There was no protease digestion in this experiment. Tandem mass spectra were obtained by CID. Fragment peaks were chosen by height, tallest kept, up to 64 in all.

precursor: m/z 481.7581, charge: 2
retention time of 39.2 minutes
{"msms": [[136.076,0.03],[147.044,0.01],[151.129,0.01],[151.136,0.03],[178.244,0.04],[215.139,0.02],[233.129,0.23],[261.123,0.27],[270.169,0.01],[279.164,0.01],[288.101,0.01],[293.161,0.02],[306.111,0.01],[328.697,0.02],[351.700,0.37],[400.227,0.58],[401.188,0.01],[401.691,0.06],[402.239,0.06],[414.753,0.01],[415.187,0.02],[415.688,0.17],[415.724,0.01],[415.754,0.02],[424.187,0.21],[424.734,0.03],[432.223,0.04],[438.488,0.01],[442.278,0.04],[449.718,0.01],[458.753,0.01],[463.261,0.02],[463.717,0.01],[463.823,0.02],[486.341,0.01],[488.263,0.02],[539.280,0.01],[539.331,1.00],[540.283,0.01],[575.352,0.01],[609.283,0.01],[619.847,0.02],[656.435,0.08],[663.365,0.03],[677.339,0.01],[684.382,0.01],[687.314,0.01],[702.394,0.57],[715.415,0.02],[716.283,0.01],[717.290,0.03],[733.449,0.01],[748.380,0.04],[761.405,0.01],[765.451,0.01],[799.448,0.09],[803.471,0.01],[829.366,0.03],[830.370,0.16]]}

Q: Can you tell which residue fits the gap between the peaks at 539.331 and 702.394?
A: Between the peaks lies a gap of 163.063, matching tyrosine (Y), for which the residue mass is 163.063.

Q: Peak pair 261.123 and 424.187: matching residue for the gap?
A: Spacing 163.064 -> tyrosine (Y), residue mass 163.063.

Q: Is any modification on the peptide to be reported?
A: Nope.

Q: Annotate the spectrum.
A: 215.139 is y(2), 442.278 is y(4), 539.331 is y(5), 270.169 is y(5)²⁺, 702.394 is y(6), 351.700 is y(6)²⁺, 799.448 is y(7), 400.227 is y(7)²⁺, 261.123 is b(2), 424.187 is b(3), 677.339 is b(5), 748.380 is b(6), 233.129 is a(2), 488.263 is internal YPRA, 136.076 is immonium Y

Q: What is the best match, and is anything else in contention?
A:
* YPYPRAPV 0.99

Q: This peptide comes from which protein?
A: Heterogeneous nuclear ribonucleoprotein U (HNRNPU, Q00839), residues 751 to 758.

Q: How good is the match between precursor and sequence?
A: The mass error is -0.5 ppm, as the calculated m/z is 481.7584.

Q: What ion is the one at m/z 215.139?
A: The peak at m/z 215.139 is the ion y(2), which here means the last 2 residues (PV), charge 1+.

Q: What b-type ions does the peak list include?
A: b2, b3, b5 and b6.